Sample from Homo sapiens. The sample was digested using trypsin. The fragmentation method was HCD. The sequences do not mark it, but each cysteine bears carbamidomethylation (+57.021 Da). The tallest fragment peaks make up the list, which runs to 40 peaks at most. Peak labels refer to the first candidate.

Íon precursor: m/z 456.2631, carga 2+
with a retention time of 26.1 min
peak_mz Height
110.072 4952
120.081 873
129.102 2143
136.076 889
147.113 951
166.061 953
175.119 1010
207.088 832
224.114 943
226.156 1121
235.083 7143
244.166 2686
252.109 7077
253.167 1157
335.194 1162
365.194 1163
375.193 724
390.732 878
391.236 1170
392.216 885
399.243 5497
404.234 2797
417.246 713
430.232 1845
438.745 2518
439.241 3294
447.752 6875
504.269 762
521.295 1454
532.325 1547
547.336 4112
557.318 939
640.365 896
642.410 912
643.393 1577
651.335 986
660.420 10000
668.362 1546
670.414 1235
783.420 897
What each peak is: 147.11 [y(1)+] | 244.17 [y(2)+] | 391.24 [y(3)+] | 547.34 [y(4)+] | 660.42 [y(5)+] | 399.24 [y(6)++] | 252.11 [b(2)+] | 365.19 [b(3)+] | 521.30 [b(4)+] | 668.36 [b(5)+] | 129.10 [y(1)-H2O+] | 226.16 [y(2)-H2O+] | 643.39 [y(5)-NH3+] | 390.73 [y(6)-NH3++] | 235.08 [b(2)-NH3+] | 504.27 [b(4)-NH3+] | 651.34 [b(5)-NH3+] | 224.11 [a(2)+] | 640.37 [a(5)+] | 447.75 [p-NH3++] | 110.07 [immonium H] | 120.08 [immonium F]
Ranking:
#1 NHIRFPK | 0.99
Modified residues: none | Formula: C42H66N14O9 | Monoisotopic mass: 910.5137 Da | Precursor error: -2.3 ppm | Cleavages seen: 6 of 6 | Taxon: Homo sapiens | Measured neutral mass: 910.512 Da | Residues whose order the peaks leave open: none